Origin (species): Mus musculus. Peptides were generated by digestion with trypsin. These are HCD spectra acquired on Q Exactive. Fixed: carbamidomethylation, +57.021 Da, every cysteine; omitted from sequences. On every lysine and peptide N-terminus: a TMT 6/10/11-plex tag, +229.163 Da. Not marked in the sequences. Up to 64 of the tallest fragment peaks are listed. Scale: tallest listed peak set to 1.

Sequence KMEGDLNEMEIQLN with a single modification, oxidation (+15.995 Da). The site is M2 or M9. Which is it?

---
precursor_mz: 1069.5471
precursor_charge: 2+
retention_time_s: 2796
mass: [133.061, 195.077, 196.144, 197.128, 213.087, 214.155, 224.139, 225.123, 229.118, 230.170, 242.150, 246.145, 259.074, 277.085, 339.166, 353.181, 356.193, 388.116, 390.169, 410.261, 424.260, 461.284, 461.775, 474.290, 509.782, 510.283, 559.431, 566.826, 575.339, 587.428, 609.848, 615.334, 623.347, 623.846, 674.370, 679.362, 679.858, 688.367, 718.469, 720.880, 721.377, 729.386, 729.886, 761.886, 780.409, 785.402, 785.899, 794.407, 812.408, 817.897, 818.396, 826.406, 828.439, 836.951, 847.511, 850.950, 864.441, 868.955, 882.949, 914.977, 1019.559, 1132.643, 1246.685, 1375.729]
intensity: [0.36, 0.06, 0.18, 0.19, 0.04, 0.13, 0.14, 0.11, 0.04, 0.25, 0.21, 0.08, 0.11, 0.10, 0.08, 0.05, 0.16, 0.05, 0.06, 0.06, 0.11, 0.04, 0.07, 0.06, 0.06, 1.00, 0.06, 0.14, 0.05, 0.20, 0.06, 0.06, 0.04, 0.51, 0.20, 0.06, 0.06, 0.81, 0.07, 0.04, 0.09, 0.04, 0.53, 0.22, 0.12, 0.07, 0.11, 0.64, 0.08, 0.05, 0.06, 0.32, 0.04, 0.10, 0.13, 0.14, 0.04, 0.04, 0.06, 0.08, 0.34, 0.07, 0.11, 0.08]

Looking at b7(2+) at 623.846, b8(2+) at 688.367 and b5 at 1019.559, the match is with M9, not with M2. Modification site M9, peptide KMEGDLNEM[Oxidation]EIQLN.

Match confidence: secure
Ion assignments: 133.061 -> y1, 246.145 -> y2, 587.428 -> b1, 718.469 -> b2, 847.511 -> b3, 1019.559 -> b5, 1132.643 -> b6, 1246.685 -> b7, 623.846 -> b7(2+), 1375.729 -> b8, 688.367 -> b8(2+), 761.886 -> b9(2+), 826.406 -> b10(2+), 882.949 -> b11(2+), 229.118 -> y2-NH3, 356.193 -> y3-H2O, 615.334 -> b7-NH3(2+), 679.362 -> b8-H2O(2+), 679.858 -> b8-NH3(2+), 817.897 -> b10-NH3(2+), 559.431 -> a1, 390.169 -> int. M[Oxidation]EI, 230.170 -> tag ion, 818.396 -> b10-NH3(2+) isotope